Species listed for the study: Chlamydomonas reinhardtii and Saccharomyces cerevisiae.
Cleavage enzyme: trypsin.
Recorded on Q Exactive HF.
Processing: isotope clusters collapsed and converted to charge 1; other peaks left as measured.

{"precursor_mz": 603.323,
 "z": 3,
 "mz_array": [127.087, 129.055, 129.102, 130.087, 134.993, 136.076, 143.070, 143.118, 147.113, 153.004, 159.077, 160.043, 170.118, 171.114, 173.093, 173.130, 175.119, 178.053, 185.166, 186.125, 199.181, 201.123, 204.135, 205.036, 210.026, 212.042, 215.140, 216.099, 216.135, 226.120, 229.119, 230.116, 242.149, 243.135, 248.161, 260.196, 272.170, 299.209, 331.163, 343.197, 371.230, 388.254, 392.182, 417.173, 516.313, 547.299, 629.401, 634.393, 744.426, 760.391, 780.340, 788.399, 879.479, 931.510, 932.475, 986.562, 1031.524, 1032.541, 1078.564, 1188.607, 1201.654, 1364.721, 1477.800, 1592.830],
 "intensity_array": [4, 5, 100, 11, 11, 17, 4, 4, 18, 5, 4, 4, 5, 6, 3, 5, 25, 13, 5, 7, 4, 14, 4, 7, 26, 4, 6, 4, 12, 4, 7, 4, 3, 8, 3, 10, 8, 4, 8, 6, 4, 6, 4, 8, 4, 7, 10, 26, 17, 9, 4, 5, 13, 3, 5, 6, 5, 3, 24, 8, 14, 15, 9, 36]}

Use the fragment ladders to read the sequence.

The precursor sits at m/z 603.323 with charge 3+, so the neutral mass is 1806.947 Da.

The y-ion series, read from the C-terminus, with a start of 19.018 (water plus a proton):
y1 147.113: +128.095 = K
y2 260.196: +113.083 = L/I
y3 388.254: +128.058 = Q
y4 516.313: +128.059 = Q
y5 629.401: +113.088 = L/I
y6 744.426: +115.025 = D
y8 986.562: +242.136 = a gap consistent with E + L/I, or K + N
y10 1201.654: +215.092 = a gap consistent with N + T, or Q + S
y11 1364.721: +163.067 = Y
y12 1477.800: +113.079 = L/I
y13 1592.830: +115.030 = D
From: last y ion; to: whole peptide (MH+); difference: 215.12 = a gap consistent with K + S

In the b series, reading runs from the N-terminus and begins at a proton (1.007):
b2 216.135: +215.128 = a gap consistent with K + S
b3 331.163: +115.028 = D

The steps fix <215.128>DLY<215.092><242.136>DLQQLK, where a mass stands for residues that they leave open. L = Leu or Ile.

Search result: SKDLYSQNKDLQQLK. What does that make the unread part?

SK weighs 215.127, for the gap of 215.128.
SQ weighs 215.091, for the gap of 215.092.
NK weighs 242.138, for the gap of 242.136.
Its calculated mass is 1806.948 Da, and the precursor gives 1806.947.

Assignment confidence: 99%
Identified fragments: 129.102 -> y(1)-H2O; 130.087 -> y(1)-NH3; 136.076 -> imm. Y; 147.113 -> y(1); 216.135 -> b(2); 260.196 -> y(2); 331.163 -> b(3); 371.230 -> y(3)-NH3; 388.254 -> y(3); 392.182 -> internal DLY; 516.313 -> y(4); 629.401 -> y(5); 744.426 -> y(6); 788.399 -> y(13)-NH3(2+); 986.562 -> y(8); 1201.654 -> y(10); 1364.721 -> y(11); 1477.800 -> y(12); 1592.830 -> y(13)